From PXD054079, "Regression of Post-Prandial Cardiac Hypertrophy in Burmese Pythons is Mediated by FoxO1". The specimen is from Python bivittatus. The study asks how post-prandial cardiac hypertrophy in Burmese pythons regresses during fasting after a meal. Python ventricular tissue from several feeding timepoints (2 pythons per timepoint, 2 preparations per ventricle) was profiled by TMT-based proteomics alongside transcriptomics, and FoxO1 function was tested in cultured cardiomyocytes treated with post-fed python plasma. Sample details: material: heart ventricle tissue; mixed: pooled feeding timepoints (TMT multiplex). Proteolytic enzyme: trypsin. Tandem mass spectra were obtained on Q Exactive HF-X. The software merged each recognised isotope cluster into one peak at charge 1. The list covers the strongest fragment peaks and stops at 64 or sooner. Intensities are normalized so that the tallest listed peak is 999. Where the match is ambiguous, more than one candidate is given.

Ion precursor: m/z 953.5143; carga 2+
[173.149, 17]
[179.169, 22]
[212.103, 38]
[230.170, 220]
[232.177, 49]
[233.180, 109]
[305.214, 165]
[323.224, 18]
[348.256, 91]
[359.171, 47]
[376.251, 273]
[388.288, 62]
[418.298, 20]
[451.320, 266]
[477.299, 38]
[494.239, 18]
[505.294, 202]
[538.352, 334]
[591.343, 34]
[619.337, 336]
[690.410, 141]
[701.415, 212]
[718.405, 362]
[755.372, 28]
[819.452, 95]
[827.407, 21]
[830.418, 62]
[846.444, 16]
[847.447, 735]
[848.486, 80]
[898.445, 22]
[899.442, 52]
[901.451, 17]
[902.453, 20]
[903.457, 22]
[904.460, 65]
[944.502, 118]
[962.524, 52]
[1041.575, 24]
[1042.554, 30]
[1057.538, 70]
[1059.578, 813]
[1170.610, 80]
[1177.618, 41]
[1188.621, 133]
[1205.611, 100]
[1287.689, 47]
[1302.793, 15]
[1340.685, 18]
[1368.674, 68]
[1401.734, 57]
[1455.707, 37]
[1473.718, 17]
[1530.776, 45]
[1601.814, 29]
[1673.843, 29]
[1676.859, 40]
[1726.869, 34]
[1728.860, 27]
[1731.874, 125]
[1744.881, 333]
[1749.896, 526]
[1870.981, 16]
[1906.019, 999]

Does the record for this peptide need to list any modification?
Yes. To be listed: a TMTpro tag on the N-terminus and a TMTpro tag on K11.

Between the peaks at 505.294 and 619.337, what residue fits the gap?
gap=114.043; residue=asparagine (N); residue mass=114.043

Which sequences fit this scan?
(+304.21)-AENVEPNFYSK(+304.21)
Chance of being right: 99%

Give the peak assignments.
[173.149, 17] [none]
[179.169, 22] [none]
[212.103, 38] [PN internal]
[230.170, 220] [none]
[232.177, 49] [none]
[233.180, 109] [none]
[305.214, 165] [intact tag]
[323.224, 18] [none]
[348.256, 91] [a1]
[359.171, 47] [PNF internal]
[376.251, 273] [b1]
[388.288, 62] [none]
[418.298, 20] [none]
[451.320, 266] [y1]
[477.299, 38] [a2]
[494.239, 18] [none]
[505.294, 202] [b2]
[538.352, 334] [y2]
[591.343, 34] [a3]
[619.337, 336] [b3]
[690.410, 141] [a4]
[701.415, 212] [y3]
[718.405, 362] [b4]
[755.372, 28] [none]
[819.452, 95] [a5]
[827.407, 21] [none]
[830.418, 62] [b5-NH3]
[846.444, 16] [none]
[847.447, 735] [b5]
[848.486, 80] [y4]
[898.445, 22] [none]
[899.442, 52] [none]
[901.451, 17] [none]
[902.453, 20] [none]
[903.457, 22] [none]
[904.460, 65] [none]
[944.502, 118] [b6]
[962.524, 52] [y5]
[1041.575, 24] [y6-H2O]
[1042.554, 30] [y6-NH3]
[1057.538, 70] [none]
[1059.578, 813] [y6]
[1170.610, 80] [y7-H2O]
[1177.618, 41] [a8]
[1188.621, 133] [y7]
[1205.611, 100] [b8]
[1287.689, 47] [y8]
[1302.793, 15] [none]
[1340.685, 18] [a9]
[1368.674, 68] [b9]
[1401.734, 57] [y9]
[1455.707, 37] [b10]
[1473.718, 17] [none]
[1530.776, 45] [y10]
[1601.814, 29] [none]
[1673.843, 29] [none]
[1676.859, 40] [none]
[1726.869, 34] [none]
[1728.860, 27] [none]
[1731.874, 125] [none]
[1744.881, 333] [none]
[1749.896, 526] [none]
[1870.981, 16] [none]
[1906.019, 999] [prec]